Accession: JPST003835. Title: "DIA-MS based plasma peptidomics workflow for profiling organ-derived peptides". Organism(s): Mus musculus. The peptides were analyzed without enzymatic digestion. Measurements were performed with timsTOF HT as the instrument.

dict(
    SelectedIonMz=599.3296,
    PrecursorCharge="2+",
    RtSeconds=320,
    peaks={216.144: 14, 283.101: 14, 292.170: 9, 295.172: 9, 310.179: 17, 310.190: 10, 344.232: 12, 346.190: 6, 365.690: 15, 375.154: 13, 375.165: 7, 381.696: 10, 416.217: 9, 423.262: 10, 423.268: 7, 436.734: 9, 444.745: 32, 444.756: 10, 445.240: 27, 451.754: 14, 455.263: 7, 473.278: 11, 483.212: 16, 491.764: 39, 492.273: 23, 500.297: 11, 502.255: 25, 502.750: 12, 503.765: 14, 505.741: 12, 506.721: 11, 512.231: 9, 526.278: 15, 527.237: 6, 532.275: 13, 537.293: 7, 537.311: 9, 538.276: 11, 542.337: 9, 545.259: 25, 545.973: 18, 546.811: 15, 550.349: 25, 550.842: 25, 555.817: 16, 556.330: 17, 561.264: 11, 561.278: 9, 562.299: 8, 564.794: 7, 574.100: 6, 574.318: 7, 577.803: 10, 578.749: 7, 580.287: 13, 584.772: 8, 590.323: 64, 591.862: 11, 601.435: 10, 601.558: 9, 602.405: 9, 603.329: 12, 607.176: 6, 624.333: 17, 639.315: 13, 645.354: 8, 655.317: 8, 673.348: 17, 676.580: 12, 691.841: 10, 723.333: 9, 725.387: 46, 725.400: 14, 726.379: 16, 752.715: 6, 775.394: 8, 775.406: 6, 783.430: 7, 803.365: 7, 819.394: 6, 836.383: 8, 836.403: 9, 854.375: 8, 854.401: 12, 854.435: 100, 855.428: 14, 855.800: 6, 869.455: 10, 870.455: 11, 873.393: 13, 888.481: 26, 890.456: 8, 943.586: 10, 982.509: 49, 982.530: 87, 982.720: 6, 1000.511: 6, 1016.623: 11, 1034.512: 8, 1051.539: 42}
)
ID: SKKETSNLYK
Confidence: 99%
PTMs: none
Elemental formula: C52H88N14O18
Precursor mass error: +3.8 ppm
Bonds covered: 9 of 9
Source protein: Protein NipSnap homolog 1 (Nipsnap1, O55125)
Position in protein: 64-73
Protein's organism: Mus musculus
Fragment matches: 310.18 = y_2; 423.26 = y_3; 537.31 = y_4; 624.33 = y_5; 725.39 = y_6; 854.44 = y_7; 982.53 = y_8; 491.76 = y_8²⁺; 555.82 = y_9²⁺; 344.23 = b_3; 473.28 = b_4; 574.32 = b_5; 775.39 = b_7; 888.48 = b_8; 444.75 = b_8²⁺; 1051.54 = b_9; 526.28 = b_9²⁺; 292.17 = y_2-H2O; 836.40 = y_7-H2O; 546.81 = y_9-H2O²⁺; 455.26 = b_4-H2O; 870.46 = b_8-H2O; 1034.51 = b_9-NH3; 590.32 = p-H2O²⁺; 416.22 = int. TSNL